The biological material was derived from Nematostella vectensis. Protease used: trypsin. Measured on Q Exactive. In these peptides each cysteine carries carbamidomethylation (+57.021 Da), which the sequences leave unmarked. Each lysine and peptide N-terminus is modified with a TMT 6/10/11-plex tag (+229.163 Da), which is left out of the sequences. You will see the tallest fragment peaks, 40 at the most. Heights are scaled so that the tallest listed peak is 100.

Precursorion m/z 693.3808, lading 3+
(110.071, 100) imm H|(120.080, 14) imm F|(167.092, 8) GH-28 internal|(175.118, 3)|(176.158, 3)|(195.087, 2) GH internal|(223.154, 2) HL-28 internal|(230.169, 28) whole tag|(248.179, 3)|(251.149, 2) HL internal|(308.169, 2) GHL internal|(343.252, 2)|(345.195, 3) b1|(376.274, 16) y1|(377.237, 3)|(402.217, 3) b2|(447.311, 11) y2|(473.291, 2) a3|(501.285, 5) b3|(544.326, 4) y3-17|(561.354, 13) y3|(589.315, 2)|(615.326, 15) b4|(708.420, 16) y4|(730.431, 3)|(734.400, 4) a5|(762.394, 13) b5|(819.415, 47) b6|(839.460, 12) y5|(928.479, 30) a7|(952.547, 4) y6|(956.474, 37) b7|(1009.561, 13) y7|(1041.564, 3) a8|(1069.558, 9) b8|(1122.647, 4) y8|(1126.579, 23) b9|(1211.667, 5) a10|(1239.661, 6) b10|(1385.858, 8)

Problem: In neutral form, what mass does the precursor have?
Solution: The value is 2077.121 Da, the product of (m/z − 1.00728) and 3.

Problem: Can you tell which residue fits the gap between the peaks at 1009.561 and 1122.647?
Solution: The residue mass of leucine or isoleucine (L/I) is 113.084, which matches the gap of 113.086.

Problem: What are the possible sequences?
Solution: DGVNFGHLGLMFNAK
Estimated confidence: almost certain, 99%

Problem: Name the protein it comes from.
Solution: 3-keto-disaccharide hydrolase domain-containing protein (NEMVEDRAFT_v1g246689, A7SQ30), residues 265 to 279.

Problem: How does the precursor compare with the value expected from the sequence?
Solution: The theoretical value, m/z 693.3801, yields a relative error of +1.0 ppm.

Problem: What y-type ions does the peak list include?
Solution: y1, y2, y3, y4, y5, y6, y7 and y8.